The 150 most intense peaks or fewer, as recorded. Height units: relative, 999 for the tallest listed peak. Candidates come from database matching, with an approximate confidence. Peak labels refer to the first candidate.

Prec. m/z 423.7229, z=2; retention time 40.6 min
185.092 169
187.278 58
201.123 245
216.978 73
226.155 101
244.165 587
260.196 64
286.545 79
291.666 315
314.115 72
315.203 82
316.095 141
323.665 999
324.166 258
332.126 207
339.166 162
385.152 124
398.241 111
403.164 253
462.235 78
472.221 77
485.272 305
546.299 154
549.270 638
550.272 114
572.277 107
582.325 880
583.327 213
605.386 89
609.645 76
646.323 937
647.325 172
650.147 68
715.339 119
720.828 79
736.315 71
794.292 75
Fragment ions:
ion	m/z
y2	244.165
y3	315.203
y4	462.235
y5	549.270
y6	646.323
y6^2	323.665
b2	201.123
y2-H2O	226.155
y4-CH4SO	398.241
y5-CH4SO	485.272
y6-CH4SO	582.325
y6-CH4SO^2	291.666
PS internal	185.092
PSM[Oxidation]-H2O internal	314.115
PSM[Oxidation] internal	332.126
PSM[Oxidation]A internal	403.164
y6^2 M+1	324.166
y5 M+1	550.272
y6-CH4SO M+1	583.327
y6 M+1	647.325
Top hit: SLPSM[Oxidation]APK (confidence 99%)
PTMs: oxidation on M5 | Calculated mass: 845.4317 Da | Share of listed intensity explained: 81% | Bond coverage: 5 of 7 | Species: Chlorobaculum tepidum | Observed mass: 845.431 Da

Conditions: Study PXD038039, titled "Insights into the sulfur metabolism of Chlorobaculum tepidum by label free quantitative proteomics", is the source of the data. The biological source of the sample is Chlorobaculum tepidum TLS. Sample conditions: material: whole cell lysate; time: 40 hours post incubation. The proteins were cleaved with trypsin. The fragmentation method was HCD.